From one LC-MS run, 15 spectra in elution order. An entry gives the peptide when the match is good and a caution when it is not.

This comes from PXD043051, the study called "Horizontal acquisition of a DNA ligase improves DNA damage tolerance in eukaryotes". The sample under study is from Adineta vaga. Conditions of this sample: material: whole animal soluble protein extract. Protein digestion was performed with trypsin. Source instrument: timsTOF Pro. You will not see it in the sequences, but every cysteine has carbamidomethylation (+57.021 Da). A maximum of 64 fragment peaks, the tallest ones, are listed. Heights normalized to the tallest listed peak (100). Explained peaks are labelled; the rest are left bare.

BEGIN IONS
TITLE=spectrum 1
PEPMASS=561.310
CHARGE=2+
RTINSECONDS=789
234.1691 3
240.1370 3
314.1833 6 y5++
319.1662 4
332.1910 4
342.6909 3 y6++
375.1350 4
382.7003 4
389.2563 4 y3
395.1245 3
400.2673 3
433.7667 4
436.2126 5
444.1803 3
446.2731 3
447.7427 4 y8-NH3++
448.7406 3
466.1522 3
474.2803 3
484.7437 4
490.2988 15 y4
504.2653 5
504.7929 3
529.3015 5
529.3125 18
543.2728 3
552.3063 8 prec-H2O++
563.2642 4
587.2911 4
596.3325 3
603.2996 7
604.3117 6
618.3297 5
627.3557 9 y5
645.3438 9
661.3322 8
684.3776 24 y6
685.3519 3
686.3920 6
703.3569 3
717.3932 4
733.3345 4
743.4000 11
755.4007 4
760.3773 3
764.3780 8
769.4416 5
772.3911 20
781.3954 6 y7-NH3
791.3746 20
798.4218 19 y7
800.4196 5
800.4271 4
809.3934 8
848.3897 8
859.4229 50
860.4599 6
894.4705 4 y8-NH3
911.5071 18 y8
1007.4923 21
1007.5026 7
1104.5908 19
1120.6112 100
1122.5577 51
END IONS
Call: [-17.0265]-QVLNGHTLTR (99%)
Molecular formula: C48H80N16O15

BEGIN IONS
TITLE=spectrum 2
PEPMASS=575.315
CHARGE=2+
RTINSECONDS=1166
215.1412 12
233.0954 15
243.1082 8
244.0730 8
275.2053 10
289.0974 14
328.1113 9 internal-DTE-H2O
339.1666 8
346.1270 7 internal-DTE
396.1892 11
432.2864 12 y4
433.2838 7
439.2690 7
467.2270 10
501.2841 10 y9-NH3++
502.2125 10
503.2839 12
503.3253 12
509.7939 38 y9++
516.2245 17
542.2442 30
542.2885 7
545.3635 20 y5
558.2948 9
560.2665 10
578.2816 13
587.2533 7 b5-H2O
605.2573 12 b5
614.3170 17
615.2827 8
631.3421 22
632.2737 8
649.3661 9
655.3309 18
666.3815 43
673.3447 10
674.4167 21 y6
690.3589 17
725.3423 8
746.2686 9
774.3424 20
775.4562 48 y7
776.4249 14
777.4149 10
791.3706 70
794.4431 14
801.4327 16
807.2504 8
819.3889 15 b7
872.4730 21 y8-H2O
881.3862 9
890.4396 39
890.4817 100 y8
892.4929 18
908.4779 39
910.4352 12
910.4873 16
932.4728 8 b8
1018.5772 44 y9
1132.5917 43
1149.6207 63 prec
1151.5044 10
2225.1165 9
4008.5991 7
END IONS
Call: MKDTEITIAK (99%)
Molecular formula: C49H88N12O17S

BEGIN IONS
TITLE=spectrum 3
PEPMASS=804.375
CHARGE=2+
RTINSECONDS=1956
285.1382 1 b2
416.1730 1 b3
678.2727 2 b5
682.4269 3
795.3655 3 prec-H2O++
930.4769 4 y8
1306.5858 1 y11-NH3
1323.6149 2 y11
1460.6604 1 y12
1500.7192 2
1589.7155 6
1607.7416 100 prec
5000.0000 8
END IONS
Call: FHMFDVGGQREER (90%)
Molecular formula: C69H102N22O21S

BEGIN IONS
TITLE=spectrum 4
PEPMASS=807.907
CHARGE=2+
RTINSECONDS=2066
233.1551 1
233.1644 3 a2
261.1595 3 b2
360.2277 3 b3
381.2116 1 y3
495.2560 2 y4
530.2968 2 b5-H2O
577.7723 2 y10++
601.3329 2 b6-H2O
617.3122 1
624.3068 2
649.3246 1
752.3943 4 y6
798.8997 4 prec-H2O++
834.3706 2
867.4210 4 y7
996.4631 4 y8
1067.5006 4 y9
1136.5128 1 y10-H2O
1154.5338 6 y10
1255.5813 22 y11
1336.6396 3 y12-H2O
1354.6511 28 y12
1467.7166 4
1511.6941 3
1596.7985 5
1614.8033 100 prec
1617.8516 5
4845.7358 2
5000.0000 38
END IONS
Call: FIVTSAEDKENFSK (99%)
Molecular formula: C72H111N17O25

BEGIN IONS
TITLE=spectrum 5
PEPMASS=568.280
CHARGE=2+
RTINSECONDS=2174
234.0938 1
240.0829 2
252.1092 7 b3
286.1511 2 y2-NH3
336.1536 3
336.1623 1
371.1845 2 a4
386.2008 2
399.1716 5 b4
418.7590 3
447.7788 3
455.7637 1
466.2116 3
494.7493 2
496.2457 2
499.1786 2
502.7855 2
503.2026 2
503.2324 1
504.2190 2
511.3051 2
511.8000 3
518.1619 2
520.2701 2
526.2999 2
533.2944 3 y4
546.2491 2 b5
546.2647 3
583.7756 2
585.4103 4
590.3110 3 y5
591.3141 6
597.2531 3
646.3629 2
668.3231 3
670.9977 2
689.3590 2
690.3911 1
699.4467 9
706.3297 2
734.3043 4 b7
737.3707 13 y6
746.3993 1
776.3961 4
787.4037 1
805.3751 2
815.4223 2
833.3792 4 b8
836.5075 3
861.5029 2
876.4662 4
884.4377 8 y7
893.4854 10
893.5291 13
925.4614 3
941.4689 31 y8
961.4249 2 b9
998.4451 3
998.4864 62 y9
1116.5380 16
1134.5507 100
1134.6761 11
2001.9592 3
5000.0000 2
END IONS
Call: HGGFFGMVQR (99%)
Molecular formula: C51H74N16O12S

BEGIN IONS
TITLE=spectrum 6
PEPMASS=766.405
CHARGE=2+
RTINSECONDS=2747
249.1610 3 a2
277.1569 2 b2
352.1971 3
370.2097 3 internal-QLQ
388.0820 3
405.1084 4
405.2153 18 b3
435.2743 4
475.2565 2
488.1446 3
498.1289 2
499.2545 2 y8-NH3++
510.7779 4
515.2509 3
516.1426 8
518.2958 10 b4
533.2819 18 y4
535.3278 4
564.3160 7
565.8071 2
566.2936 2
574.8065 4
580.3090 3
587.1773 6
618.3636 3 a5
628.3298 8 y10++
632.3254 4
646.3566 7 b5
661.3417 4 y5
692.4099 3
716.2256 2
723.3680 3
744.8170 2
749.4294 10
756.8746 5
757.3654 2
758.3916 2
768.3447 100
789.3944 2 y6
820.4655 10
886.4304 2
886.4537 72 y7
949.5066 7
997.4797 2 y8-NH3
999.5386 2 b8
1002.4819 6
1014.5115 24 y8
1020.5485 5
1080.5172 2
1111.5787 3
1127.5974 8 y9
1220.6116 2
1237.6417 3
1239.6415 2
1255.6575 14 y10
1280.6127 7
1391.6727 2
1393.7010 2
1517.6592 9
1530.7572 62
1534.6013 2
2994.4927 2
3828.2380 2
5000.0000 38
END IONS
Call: LYQLQPQQPFNR (99%)
Molecular formula: C70H106N20O19

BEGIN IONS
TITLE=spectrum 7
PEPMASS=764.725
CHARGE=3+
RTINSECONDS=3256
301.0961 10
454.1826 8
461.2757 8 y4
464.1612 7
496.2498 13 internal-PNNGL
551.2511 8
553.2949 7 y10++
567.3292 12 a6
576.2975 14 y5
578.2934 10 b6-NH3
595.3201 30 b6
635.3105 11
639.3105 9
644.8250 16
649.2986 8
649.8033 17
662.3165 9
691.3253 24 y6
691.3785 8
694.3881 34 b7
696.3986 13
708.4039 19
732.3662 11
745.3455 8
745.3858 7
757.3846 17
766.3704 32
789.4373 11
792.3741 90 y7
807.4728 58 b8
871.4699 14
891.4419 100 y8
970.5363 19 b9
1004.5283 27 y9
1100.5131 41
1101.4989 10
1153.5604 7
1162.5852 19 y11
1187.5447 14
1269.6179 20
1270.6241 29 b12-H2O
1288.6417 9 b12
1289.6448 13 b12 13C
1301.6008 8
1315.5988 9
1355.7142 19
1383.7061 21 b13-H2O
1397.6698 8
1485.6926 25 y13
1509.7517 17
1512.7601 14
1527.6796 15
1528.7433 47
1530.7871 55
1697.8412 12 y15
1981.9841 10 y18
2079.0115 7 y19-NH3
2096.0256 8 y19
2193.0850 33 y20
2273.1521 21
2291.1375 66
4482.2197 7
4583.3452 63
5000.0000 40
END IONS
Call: VPNNGLVIYCGTIVTDDGKEK (99%)
Molecular formula: C99H162N26O34S

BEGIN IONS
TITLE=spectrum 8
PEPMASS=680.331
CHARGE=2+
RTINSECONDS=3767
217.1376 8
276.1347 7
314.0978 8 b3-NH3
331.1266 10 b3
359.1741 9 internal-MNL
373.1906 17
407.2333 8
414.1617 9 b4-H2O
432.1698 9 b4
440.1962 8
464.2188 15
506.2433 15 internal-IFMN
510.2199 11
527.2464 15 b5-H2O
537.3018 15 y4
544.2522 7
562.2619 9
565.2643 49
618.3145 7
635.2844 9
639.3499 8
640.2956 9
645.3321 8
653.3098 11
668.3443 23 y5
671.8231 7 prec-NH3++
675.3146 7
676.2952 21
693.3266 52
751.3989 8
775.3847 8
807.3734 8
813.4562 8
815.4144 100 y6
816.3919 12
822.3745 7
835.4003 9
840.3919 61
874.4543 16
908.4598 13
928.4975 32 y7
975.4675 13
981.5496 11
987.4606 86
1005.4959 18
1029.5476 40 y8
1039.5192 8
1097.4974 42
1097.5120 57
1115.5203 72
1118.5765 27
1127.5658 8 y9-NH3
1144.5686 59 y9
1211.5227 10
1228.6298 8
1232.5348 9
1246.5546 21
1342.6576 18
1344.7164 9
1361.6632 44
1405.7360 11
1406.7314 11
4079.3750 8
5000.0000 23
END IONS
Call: SQDTIFMNLYK (90%)
Molecular formula: C61H94N14O19S

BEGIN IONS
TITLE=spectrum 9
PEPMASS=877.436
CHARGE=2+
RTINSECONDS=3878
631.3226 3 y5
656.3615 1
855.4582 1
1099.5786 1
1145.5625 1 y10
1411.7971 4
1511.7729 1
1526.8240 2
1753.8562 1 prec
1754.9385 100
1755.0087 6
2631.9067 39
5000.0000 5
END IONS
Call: FQGYLTENGIPVMER (60%)
Another precursor seems to contribute: IDDLRLEPFPVSEPK [z=2] - 656.3615 -> y6 | 855.4582 -> b7 | 1099.5786 -> b9 | 1411.7971 -> y12 | 1511.7729 -> b13 | 1526.8240 -> y13

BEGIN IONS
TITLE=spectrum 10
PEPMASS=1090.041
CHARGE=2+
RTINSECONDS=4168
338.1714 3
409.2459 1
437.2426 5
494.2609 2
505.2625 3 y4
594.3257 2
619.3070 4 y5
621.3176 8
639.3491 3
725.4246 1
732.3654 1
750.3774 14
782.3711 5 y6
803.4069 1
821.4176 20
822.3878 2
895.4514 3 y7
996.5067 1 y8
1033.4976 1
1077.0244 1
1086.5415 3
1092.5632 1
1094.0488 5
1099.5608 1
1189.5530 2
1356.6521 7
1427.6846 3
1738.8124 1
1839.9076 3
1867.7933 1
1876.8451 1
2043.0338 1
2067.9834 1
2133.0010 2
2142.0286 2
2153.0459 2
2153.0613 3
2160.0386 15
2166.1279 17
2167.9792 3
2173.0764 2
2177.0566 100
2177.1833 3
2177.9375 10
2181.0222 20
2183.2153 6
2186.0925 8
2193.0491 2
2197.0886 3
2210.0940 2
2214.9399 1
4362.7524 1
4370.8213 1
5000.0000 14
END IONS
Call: PVEIGQEAPDFTLYNTEQK (90%)
Molecular formula: C97H147N23O34

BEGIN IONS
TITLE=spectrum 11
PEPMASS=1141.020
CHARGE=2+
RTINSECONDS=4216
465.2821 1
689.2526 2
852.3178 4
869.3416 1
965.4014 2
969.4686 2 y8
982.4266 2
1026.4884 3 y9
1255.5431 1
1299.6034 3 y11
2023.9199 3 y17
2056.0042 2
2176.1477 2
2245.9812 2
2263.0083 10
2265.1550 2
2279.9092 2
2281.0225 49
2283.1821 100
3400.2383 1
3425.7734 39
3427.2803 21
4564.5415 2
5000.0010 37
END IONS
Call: KEYGNNYICLGPYNDSFVK (60%)

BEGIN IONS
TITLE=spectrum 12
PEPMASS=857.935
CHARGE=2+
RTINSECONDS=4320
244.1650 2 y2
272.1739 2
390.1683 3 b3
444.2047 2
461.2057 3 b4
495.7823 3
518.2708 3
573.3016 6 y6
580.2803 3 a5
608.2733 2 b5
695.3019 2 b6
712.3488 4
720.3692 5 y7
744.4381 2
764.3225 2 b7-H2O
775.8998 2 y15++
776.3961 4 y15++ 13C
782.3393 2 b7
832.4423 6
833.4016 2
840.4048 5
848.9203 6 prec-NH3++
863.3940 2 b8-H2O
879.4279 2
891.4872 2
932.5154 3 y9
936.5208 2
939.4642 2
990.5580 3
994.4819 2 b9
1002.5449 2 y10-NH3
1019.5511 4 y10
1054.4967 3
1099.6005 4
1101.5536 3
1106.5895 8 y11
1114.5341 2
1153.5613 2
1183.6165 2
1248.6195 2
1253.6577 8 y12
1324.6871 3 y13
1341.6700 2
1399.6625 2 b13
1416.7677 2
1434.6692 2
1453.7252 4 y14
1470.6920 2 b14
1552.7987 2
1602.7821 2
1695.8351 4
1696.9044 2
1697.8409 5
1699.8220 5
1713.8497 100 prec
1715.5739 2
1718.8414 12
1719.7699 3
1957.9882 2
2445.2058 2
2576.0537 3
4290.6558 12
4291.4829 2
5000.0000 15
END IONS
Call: YPEAFSSVLFGNSAPK picked at isotope +1 (90%)
Molecular formula: C80H116N18O24

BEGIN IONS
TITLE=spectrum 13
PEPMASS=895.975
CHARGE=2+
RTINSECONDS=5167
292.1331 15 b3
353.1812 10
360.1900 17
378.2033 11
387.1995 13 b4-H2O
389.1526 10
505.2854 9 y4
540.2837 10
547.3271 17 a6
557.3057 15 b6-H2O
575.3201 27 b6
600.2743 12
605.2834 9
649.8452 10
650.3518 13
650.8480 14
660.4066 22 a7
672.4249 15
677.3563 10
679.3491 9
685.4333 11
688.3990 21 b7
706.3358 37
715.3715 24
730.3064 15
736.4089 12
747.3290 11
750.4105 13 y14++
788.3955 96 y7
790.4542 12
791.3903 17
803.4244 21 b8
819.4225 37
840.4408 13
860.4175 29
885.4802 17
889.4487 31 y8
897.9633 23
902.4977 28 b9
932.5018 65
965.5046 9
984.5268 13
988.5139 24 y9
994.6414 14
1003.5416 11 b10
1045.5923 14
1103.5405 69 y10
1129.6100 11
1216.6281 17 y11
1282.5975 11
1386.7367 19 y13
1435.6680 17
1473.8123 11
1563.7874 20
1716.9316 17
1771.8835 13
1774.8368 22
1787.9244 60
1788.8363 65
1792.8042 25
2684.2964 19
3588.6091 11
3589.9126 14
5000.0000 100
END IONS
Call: GFSIGLIDVTPGENLMK (99%)
Molecular formula: C80H131N19O25S

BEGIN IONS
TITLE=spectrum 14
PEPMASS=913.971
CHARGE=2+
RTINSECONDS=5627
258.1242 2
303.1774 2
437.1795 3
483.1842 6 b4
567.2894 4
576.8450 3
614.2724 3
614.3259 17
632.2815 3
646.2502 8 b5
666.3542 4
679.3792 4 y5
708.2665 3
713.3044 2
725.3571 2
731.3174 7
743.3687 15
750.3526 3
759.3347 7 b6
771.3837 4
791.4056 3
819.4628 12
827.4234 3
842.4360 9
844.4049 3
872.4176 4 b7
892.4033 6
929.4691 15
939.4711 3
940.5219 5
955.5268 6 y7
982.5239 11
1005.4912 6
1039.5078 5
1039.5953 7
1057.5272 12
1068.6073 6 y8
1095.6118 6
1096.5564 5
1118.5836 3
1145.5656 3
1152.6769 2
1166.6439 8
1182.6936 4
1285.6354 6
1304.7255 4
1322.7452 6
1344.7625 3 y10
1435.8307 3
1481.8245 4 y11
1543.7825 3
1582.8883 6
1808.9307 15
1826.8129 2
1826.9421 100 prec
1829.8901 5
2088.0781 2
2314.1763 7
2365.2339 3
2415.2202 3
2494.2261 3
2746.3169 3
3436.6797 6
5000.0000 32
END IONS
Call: EDTHYLLYIYDLLR (90%)
Molecular formula: C86H127N19O25
Another precursor seems to contribute: LLFPQNNLVLTSIDIQSVEPVDQR [z=3] - 303.1774 -> y2 | 614.3259 -> y5 | 743.3687 -> y6 | 842.4360 -> y7 | 929.4691 -> y8 | 1039.5953 -> b9 | 1057.5272 -> y9 | 1152.6769 -> b10 | 1285.6354 -> y11 | 2365.2339 -> y21

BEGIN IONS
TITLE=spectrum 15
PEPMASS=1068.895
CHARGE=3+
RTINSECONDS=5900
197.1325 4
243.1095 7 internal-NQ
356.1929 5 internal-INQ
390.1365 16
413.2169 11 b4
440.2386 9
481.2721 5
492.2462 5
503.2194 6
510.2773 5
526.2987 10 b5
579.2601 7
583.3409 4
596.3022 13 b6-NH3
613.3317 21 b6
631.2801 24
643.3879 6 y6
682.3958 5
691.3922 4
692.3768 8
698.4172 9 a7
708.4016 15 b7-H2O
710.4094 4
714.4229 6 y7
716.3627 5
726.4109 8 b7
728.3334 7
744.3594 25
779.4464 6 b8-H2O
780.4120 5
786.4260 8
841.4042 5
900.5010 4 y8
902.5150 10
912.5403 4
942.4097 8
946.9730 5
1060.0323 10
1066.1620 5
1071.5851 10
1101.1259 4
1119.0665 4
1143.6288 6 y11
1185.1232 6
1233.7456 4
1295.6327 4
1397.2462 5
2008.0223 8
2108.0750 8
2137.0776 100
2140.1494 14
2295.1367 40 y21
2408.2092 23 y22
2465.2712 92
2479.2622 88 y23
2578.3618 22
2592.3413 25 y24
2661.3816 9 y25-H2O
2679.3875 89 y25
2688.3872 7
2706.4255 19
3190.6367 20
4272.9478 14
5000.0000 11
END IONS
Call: GINQLSIALNEETEDHILAATAWALGQIGR (90%)
Molecular formula: C140H226N40O46